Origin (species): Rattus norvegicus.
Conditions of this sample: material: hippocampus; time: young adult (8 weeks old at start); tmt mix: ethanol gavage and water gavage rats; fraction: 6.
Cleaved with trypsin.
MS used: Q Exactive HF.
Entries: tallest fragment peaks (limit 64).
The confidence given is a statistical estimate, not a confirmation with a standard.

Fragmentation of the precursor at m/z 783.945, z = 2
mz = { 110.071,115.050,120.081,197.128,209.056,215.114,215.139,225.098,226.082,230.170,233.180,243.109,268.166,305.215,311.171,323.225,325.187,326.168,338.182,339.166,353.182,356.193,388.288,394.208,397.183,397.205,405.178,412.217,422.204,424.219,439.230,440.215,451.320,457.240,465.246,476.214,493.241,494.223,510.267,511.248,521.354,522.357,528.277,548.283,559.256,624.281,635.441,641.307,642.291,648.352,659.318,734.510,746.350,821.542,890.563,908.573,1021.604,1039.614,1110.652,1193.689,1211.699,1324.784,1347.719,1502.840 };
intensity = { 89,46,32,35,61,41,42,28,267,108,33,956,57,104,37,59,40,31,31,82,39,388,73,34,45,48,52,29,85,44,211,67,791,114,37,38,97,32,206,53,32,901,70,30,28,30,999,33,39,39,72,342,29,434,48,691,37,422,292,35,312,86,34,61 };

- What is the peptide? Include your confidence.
  NQLTAMSSVLAK[+304.2071] (confidence 0.99)

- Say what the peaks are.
  635.441 → y3
243.109 → b2
522.357 → y2
451.320 → y1
908.573 → y6
821.542 → y5
1039.614 → y7
356.193 → b3
734.510 → y4
1211.699 → y9
1110.652 → y8
226.082 → b2-17
439.230 → b4-18
510.267 → b5-18
457.240 → b4
305.215 → tag ion
1324.784 → y10
339.166 → b3-17
659.318 → b6
528.277 → b5
440.215 → b4-17
511.248 → b5-17
405.178 → internal-MSSV
890.563 → y6-18
215.139 → internal-LT
215.114 → a2
642.291 → b6-17
1021.604 → y7-18
197.128 → internal-LT-18
1193.689 → y9-18
641.307 → b6-18
338.182 → b3-18
746.350 → b7
225.098 → b2-18

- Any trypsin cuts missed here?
  Missed cleavages: none.

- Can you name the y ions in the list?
  y1, y2, y3, y4, y5, y6, y7, y8, y9 and y10.

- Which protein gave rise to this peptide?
  Eukaryotic translation initiation factor 3 subunit A (Eif3a, Q1JU68), residues 521 to 532.